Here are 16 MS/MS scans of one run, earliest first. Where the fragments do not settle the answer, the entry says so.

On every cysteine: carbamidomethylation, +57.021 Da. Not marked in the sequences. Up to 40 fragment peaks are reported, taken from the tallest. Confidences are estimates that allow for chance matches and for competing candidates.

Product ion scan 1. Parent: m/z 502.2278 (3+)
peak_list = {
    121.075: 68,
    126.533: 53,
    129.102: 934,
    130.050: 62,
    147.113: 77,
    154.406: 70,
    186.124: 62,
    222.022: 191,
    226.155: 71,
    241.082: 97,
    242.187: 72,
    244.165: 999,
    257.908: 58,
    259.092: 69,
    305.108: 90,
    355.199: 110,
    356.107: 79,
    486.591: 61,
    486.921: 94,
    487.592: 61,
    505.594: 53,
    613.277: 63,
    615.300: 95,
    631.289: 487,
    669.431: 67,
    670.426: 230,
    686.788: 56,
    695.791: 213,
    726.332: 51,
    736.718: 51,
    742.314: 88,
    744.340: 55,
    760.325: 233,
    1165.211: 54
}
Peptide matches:
1. IKEEDEEEEEPK selected as M+1, probability 99%
PTMs: none; Calculated mass: 1502.6624 Da; Protein match: Nucleoplasmin core domain-containing protein (PSYICH_LOCUS2495, A0A9P0G814); Position in protein: 206-217; Precursor neutral mass: 1503.662 Da (M+1 peak)
Identified fragments: 147.113: y1; 244.165: y2; 631.289: y5; 760.325: y6; 695.791: y11^2+; 242.187: b2; 615.300: b5; 744.340: b6; 129.102: y1-H2O; 226.155: y2-H2O; 355.199: y3-H2O; 613.277: y5-H2O; 742.314: y6-H2O; 686.788: y11-H2O^2+; 726.332: b6-H2O; 241.082: internal EE-H2O; 259.092: internal EE

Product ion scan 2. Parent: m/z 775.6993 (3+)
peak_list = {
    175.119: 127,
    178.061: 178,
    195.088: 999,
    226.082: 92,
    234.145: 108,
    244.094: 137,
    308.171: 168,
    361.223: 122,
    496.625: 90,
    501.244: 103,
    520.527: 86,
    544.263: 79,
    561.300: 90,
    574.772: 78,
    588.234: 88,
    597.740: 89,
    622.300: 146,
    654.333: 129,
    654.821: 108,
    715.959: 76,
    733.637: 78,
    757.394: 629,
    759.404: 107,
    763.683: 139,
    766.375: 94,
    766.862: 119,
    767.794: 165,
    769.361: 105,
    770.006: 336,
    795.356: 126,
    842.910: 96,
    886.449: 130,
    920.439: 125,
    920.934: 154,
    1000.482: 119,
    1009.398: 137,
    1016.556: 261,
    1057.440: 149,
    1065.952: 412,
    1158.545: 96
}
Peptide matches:
1. ENLQHLGGTSEASNEGTTHSVR selected as M+1, probability 99%
PTMs: none; Calculated mass: 2323.0789 Da; Protein match: Fimbrin (PSYICH_LOCUS4204, A0A9P0CKT6); Position in protein: 98-119; Precursor neutral mass: 2324.076 Da (M+1 peak)
Identified fragments: 175.119: y1; 361.223: y3; 757.394: y7; 886.449: y8; 1000.482: y9; 544.263: y10^2+; 1158.545: y11; 766.862: y15^2+; 795.356: y16^2+; 920.439: y18^2+; 244.094: b2; 622.300: b5; 842.910: y17-H2O^2+; 226.082: b2-H2O; 574.772: b11-H2O^2+; 769.361: parent-H2O^3+; 308.171: internal HLG; 920.934: y18^2+ M+1

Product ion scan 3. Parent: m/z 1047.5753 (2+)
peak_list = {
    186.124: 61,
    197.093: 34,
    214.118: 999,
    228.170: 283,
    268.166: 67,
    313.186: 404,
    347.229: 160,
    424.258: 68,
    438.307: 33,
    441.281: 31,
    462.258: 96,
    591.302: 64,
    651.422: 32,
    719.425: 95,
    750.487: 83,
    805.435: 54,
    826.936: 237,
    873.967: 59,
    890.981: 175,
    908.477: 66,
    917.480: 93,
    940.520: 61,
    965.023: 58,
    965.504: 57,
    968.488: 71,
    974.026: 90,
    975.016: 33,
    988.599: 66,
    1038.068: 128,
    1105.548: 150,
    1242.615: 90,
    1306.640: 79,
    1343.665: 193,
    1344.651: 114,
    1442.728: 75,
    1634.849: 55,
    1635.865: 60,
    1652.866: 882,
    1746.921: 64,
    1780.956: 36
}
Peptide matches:
1. VNVKPLVTHHYTLEDSLK selected as M+1, probability 99%
PTMs: none; Calculated mass: 2092.1317 Da; Protein match: Sorbitol dehydrogenase (PSYICH_LOCUS7448, A0A9P0CUC1); Position in protein: 315-332; Precursor neutral mass: 2093.136 Da (M+1 peak)
Identified fragments: 347.229: y3; 462.258: y4; 591.302: y5; 805.435: y7; 968.488: y8; 1105.548: y9; 1242.615: y10; 1343.665: y11; 1442.728: y12; 1652.866: y14; 826.936: y14^2+; 1780.956: y15; 890.981: y15^2+; 940.520: y16^2+; 214.118: b2; 313.186: b3; 441.281: b4; 651.422: b6; 750.487: b7; 988.599: b9; 1746.921: b15; 873.967: b15^2+; 917.480: b16^2+; 974.026: b17^2+; 1634.849: y14-H2O; 1635.865: y14-NH3; 197.093: b2-NH3; 424.258: b4-NH3; 908.477: b16-H2O^2+; 965.023: b17-H2O^2+; 965.504: b17-NH3^2+; 186.124: a2; 1038.068: parent-H2O^2+; 228.170: internal VK; 438.307: internal VKPL

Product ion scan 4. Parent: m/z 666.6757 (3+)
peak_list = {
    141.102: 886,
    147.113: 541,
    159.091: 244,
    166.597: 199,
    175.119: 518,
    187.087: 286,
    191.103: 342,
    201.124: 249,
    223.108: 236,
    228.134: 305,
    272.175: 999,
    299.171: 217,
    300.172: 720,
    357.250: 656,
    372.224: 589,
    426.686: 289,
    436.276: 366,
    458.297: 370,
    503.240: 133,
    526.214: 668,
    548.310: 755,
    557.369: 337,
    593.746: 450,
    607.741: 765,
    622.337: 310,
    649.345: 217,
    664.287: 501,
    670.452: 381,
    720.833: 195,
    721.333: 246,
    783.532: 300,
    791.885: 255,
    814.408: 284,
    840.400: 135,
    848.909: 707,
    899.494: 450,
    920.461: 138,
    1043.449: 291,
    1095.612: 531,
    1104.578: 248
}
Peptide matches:
1. MGAHVSHCGNYLIVTPIK selected as M+1, probability 90%
PTMs: only the fixed ones; Calculated mass: 1996.0023 Da; Protein match: Prolyl endopeptidase (PSYICH_LOCUS4274, A0A9P0CJ77); Position in protein: 252-269; Precursor neutral mass: 1997.005 Da (M+1 peak)
Identified fragments: 147.113: y1; 357.250: y3; 458.297: y4; 557.369: y5; 670.452: y6; 783.532: y7; 526.214: b10^2+; 607.741: b11^2+; 664.287: b12^2+; 720.833: b13^2+; 721.333: b13^2+ M+1

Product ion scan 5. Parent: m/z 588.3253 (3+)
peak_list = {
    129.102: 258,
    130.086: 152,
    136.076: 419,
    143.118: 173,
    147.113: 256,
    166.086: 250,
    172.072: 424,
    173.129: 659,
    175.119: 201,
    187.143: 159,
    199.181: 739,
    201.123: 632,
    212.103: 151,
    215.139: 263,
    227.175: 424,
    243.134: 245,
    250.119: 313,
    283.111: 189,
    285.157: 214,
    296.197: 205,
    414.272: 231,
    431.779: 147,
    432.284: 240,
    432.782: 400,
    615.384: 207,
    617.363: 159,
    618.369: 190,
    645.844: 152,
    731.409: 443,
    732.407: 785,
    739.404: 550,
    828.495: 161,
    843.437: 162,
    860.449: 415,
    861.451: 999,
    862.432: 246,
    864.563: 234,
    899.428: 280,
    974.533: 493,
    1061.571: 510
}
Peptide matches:
1. NGIGIQEHASIDLPGIK selected as M+1, probability 75%
Precursor neutral mass: 1761.954 Da (M+1 peak)
Identified fragments: 147.113: y1; 414.272: y4; 739.404: y14^2+; 172.072: b2; 285.157: b3; 129.102: y1-H2O; 130.086: y1-NH3; 645.844: y12-NH3^2+

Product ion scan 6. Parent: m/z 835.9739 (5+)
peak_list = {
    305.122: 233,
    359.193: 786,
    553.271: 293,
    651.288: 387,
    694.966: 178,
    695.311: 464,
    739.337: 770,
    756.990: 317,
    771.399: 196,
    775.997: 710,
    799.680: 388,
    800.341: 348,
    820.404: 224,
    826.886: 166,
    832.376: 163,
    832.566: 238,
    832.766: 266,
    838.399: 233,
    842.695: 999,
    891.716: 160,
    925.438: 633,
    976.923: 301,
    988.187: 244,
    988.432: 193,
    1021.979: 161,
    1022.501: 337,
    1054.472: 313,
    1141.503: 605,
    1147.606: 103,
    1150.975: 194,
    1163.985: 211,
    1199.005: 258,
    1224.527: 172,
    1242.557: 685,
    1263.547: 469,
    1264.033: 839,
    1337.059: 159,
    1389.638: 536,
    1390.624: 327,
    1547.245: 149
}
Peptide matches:
1. PETTLTNGHANAN[Deamidated]GHSGYEMADGAEFLFTSESVGEGHPDK, probability 40%
2. PETTLTNGHANANGHSGYEMADGAEFLFTSESVGEGHPDK selected as M+1, probability 30%
3. PETTLTN[Deamidated]GHANANGHSGYEMADGAEFLFTSESVGEGHPDK, probability 15%
4. PETTLTNGHAN[Deamidated]ANGHSGYEMADGAEFLFTSESVGEGHPDK, probability 5%
Protein match: S-adenosylmethionine synthase (PSYICH_LOCUS13499, A0A9P0D1E4); Position in protein: 2-41; Precursor neutral mass: 4174.833 Da
Identified fragments (top candidate): 359.193: y3; 553.271: y5; 739.337: y7; 838.399: y8; 925.438: y9; 1054.472: y10; 1141.503: y11; 1242.557: y12; 1389.638: y13; 695.311: y13^2+; 1022.501: b10; 976.923: b19^2+; 1163.985: b23^2+; 1264.033: b25^2+; 820.404: y8-H2O; 1224.527: y12-H2O; 832.376: parent-H2O^5+; 832.566: parent-NH3^5+; 832.766: parent-NH3^5+ M+1

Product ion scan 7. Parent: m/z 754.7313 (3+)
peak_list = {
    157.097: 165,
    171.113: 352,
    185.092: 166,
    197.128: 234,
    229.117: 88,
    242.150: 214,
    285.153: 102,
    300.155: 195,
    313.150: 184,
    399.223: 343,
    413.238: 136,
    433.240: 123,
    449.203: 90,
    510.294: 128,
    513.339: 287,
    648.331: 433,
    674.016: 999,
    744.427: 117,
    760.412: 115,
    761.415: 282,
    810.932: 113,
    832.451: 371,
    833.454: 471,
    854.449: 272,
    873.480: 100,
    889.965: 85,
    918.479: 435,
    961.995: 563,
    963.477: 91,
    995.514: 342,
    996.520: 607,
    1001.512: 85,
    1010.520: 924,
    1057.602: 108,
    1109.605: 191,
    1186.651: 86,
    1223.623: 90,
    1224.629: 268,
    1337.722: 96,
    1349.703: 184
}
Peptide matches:
1. AAVPSGASTGIYEALELRDNVK selected as M+1, probability 98%
PTMs: none; Calculated mass: 2260.1699 Da; Protein match: Enolase (PSYICH_LOCUS12029, A0A9P0GK15); Position in protein: 99-120; Precursor neutral mass: 2261.172 Da (M+1 peak)
Identified fragments: 873.480: y7; 1057.602: y9; 1186.651: y10; 1349.703: y11; 760.412: y13^2+; 810.932: y14^2+; 854.449: y15^2+; 889.965: y16^2+; 918.479: y17^2+; 961.995: y18^2+; 1010.520: y19^2+; 674.016: y19^3+; 242.150: b3; 1001.512: y19-H2O^2+; 313.150: internal PSGA

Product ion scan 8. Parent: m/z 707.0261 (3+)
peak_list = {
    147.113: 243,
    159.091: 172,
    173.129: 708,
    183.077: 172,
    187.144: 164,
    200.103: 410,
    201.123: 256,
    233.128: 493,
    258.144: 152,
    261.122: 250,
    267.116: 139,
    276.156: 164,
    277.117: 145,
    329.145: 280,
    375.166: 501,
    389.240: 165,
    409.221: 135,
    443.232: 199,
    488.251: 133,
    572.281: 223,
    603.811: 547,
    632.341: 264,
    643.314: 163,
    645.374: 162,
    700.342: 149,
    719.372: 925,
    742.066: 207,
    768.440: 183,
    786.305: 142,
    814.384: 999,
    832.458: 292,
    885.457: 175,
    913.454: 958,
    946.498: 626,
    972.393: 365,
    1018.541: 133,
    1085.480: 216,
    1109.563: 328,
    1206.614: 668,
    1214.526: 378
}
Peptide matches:
1. TLGHYAGNVPYNISGWLEK, probability 99%
PTMs: none; Calculated mass: 2118.0534 Da; Mass error: +1.4 ppm; Protein match: Myosin heavy chain, muscle (PSYICH_LOCUS1747, A0A9P0CBR1); Position in protein: 578-596; Precursor neutral mass: 2118.056 Da; Cleavage: one end was not made by the enzyme
Identified fragments: 147.113: y1; 276.156: y2; 389.240: y3; 632.341: y5; 719.372: y6; 832.458: y7; 946.498: y8; 1109.563: y9; 1206.614: y10; 603.811: y10^2+; 409.221: b4; 572.281: b5; 643.314: b6; 700.342: b7; 814.384: b8; 913.454: b9; 258.144: y2-H2O; 187.144: a2; 885.457: a9; 173.129: internal IS-CO; 201.123: internal IS; 233.128: internal PY-CO; 261.122: internal PY; 375.166: internal PYN; 488.251: internal PYNI; 159.091: imm. W

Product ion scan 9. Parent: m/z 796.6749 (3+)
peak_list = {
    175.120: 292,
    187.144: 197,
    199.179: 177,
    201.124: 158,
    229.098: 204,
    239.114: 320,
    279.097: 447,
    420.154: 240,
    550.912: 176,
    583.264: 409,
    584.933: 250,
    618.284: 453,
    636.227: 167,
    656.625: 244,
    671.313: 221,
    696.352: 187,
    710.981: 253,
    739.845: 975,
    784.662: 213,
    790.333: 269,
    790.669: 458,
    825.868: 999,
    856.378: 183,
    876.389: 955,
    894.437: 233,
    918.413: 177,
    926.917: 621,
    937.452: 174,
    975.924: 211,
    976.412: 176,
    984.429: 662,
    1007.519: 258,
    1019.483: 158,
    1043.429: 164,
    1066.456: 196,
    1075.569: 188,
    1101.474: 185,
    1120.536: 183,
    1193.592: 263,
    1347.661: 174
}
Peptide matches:
1. YGYIHMYDIESGTCIYMNR selected as M+2, probability 90%
PTMs: only the fixed ones; Calculated mass: 2385.0228 Da; Protein match: Clathrin heavy chain (PSYICH_LOCUS11920, A0A9P0GDL2); Position in protein: 286-304; Precursor neutral mass: 2387.003 Da (M+2 peak)
Identified fragments: 175.120: y1; 583.264: y4; 696.352: y5; 856.378: y6; 1101.474: y9; 1043.429: b8; 790.333: parent-NH3^3+; 790.669: parent-NH3^3+ M+1

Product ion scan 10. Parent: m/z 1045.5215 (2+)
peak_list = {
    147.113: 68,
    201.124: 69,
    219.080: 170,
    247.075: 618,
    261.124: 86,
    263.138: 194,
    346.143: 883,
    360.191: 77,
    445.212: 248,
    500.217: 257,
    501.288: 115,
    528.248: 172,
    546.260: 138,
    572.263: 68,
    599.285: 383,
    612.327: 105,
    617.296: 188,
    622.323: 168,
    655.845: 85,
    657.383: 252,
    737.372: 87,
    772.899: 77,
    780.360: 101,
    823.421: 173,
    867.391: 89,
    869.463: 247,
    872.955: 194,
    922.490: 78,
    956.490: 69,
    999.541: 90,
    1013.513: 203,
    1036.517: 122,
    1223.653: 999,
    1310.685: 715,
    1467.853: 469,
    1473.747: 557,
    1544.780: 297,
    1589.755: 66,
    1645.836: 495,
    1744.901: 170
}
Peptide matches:
1. DMVVTAYSPLGSPDRPWAK, probability 99%
PTMs: none; Calculated mass: 2089.0303 Da; Mass error: -0.9 ppm; Protein match: NADP-dependent oxidoreductase domain-containing protein (PSYICH_LOCUS6027, A0A9P0CJZ4); Position in protein: 204-222; Precursor neutral mass: 2089.028 Da
Identified fragments: 147.113: y1; 657.383: y5; 869.463: y7; 956.490: y8; 1013.513: y9; 1223.653: y11; 612.327: y11^2+; 1310.685: y12; 655.845: y12^2+; 1473.747: y13; 737.372: y13^2+; 1544.780: y14; 772.899: y14^2+; 1645.836: y15; 823.421: y15^2+; 1744.901: y16; 872.955: y16^2+; 922.490: y17^2+; 247.075: b2; 346.143: b3; 445.212: b4; 546.260: b5; 617.296: b6; 780.360: b7; 867.391: b8; 1589.755: b15; 201.124: y2-NH3; 528.248: b5-H2O; 599.285: b6-H2O; 219.080: a2; 1036.517: parent-H2O^2+

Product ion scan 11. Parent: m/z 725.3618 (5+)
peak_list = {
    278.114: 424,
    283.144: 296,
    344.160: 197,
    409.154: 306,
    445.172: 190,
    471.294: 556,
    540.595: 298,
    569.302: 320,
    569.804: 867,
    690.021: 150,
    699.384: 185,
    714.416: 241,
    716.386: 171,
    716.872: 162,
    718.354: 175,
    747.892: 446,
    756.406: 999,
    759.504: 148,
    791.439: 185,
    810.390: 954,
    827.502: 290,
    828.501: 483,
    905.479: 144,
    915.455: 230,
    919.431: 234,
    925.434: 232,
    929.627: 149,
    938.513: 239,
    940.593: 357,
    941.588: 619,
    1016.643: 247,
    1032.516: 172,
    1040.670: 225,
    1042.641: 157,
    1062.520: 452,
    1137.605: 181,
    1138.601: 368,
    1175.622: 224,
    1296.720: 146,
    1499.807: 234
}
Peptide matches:
1. LGIHQLEFKPAYNPYTEPSMEIFCFHPGLGK selected as M+2, probability 90%
PTMs: only the fixed ones; Calculated mass: 3619.7632 Da; Protein match: phenylalanine--tRNA ligase (PSYICH_LOCUS13131, A0A9P0D821); Position in protein: 516-546; Precursor neutral mass: 3621.773 Da (M+2 peak)
Identified fragments: 471.294: y5; 915.455: y8; 1062.520: y9; 718.354: y12^2+; 810.390: y14^2+; 540.595: y14^3+; 925.434: y16^2+; 791.439: b7; 938.513: b8; 699.384: b12^2+; 756.406: b13^2+; 747.892: b13-NH3^2+; 278.114: internal YN

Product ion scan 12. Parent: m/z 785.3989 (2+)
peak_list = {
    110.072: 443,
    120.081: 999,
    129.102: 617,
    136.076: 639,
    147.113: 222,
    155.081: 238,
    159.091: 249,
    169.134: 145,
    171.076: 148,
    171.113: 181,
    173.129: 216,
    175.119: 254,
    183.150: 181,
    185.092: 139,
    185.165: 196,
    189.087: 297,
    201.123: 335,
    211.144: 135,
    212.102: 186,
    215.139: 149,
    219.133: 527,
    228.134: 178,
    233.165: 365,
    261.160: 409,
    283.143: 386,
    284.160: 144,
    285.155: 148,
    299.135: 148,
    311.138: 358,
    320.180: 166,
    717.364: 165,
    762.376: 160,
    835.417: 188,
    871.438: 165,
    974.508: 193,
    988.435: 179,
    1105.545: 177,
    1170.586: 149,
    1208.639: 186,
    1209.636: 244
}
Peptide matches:
1. YFLGNLASGGAAGATSL, probability 60%
Precursor neutral mass: 1568.783 Da
Identified fragments: 219.133: y2; 320.180: y3; 311.138: b2; 201.123: y2-H2O; 762.376: b7-NH3; 1105.545: b12-NH3; 283.143: a2; 285.155: internal LGN; 120.081: imm. F; 136.076: imm. Y

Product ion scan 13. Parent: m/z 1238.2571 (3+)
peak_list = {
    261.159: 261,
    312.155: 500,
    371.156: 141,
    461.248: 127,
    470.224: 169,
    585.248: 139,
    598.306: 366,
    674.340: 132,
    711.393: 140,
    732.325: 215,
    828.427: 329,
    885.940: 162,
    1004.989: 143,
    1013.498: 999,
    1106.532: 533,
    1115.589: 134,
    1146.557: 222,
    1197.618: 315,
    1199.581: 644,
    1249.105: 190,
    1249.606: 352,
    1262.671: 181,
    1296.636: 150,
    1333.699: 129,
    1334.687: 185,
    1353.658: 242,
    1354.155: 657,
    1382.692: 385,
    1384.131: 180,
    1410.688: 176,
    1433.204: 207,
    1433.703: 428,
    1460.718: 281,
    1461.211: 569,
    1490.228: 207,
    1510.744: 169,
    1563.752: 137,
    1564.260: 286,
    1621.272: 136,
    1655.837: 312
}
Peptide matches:
1. SGEPVDFNTGPIVWGEPGTN[Deamidated]GQHAFYQLIHQGTR selected as M+2, probability 90%
PTMs: deamidation on N20; Calculated mass: 3709.7550 Da; Protein match: Glucose-6-phosphate isomerase (PSYICH_LOCUS11552, A0A9P0CXS1); Position in protein: 370-403; Precursor neutral mass: 3711.749 Da (M+2 peak)
Identified fragments: 461.248: y4; 598.306: y5; 711.393: y6; 1115.589: y9; 1262.671: y10; 1333.699: y11; 1655.837: y14; 828.427: y14^2+; 885.940: y15^2+; 1013.498: y18^2+; 1106.532: y20^2+; 1199.581: y21^2+; 1249.105: y22^2+; 1354.155: y24^2+; 1382.692: y25^2+; 1433.204: y26^2+; 1490.228: y27^2+; 1563.752: y28^2+; 1621.272: y29^2+; 1146.557: y31^3+; 371.156: b4; 470.224: b5; 585.248: b6; 732.325: b7; 1004.989: y18-NH3^2+; 312.155: internal PVD; 1249.606: y22^2+ M+1; 1433.703: y26^2+ M+1; 1564.260: y28^2+ M+1

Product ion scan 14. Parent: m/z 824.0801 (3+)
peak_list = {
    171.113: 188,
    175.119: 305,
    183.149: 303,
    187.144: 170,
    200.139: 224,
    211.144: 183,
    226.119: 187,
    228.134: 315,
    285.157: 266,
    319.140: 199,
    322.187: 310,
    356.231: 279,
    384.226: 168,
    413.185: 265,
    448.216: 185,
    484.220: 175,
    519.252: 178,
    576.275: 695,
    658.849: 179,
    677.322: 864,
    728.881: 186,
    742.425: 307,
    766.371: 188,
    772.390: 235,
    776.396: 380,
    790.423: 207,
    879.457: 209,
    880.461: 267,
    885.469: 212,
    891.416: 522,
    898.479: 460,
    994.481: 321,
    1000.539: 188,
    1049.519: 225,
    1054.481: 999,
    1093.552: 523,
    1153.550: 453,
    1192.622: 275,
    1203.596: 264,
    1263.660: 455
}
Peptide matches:
1. VASTENGIIFGNIVYDVTGAASDR selected as M+1, probability 99%
PTMs: none; Calculated mass: 2468.2183 Da; Protein match: Coatomer subunit beta (PSYICH_LOCUS3180, A0A9P0CI17); Position in protein: 789-812; Precursor neutral mass: 2469.218 Da (M+1 peak)
Identified fragments: 175.119: y1; 448.216: y4; 519.252: y5; 576.275: y6; 677.322: y7; 776.396: y8; 891.416: y9; 1054.481: y10; 1153.550: y11; 171.113: b2; 772.390: b8; 885.469: b9; 1203.596: b12; 200.139: internal NI-CO; 228.134: internal NI; 285.157: internal NGI; 319.140: internal FGN; 384.226: internal GNIV

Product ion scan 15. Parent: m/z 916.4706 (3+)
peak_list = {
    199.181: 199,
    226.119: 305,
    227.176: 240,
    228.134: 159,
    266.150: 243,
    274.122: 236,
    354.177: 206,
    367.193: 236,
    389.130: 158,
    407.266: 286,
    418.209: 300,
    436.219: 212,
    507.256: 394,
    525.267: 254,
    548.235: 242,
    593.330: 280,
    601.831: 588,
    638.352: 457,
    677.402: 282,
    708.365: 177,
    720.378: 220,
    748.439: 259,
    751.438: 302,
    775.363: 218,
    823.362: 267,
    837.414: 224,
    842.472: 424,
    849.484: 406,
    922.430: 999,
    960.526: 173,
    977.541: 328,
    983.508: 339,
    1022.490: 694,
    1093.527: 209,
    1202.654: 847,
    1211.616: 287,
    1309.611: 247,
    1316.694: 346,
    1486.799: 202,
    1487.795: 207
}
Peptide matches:
1. ILLDGEDVQIDILDTAGQEDYAAIR selected as M+1, probability 90%
PTMs: none; Calculated mass: 2745.3709 Da; Protein match: small monomeric GTPase (PSYICH_LOCUS8573, A0A9P0D317); Position in protein: 52-76; Precursor neutral mass: 2746.390 Da (M+1 peak)
Identified fragments: 593.330: y5; 708.365: y6; 837.414: y7; 1022.490: y9; 1093.527: y10; 1309.611: y12; 227.176: b2; 983.508: b9; 1211.616: b11; 199.181: a2

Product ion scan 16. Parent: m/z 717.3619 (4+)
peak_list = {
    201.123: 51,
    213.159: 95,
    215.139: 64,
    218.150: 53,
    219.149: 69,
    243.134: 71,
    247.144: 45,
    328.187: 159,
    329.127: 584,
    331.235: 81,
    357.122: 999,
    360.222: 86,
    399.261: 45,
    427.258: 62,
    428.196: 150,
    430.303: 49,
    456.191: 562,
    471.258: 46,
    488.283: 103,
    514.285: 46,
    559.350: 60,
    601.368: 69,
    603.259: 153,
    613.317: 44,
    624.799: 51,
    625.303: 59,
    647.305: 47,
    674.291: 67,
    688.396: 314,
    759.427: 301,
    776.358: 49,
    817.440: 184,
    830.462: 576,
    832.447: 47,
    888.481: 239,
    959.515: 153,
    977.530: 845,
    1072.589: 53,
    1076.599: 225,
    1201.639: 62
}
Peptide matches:
1. LVDVSYGGENGFNQAIELAAESLQNVK selected as M+1, probability 90%
2. LVDVSYGGEN[Deamidated]GFNQAIELAAESLQNVK, probability 5%
PTMs: none; Calculated mass: 2864.4192 Da; Protein match: Eukaryotic peptide chain release factor subunit 1 (PSYICH_LOCUS9178, A0A9P0CZV7); Position in protein: 253-279; Precursor neutral mass: 2865.418 Da (M+1 peak)
Identified fragments (top candidate): 360.222: y3; 488.283: y4; 601.368: y5; 688.396: y6; 817.440: y7; 888.481: y8; 959.515: y9; 1072.589: y10; 1201.639: y11; 213.159: b2; 328.187: b3; 427.258: b4; 514.285: b5; 471.258: y4-NH3; 399.261: a4

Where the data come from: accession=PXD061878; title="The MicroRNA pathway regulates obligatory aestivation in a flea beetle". The sample originates from Psylliodes chrysocephalus. Experimental condition: material: whole body, adult females (pool of 4). The sample was digested using trypsin. Instrument: Q Exactive (fragmentation by HCD).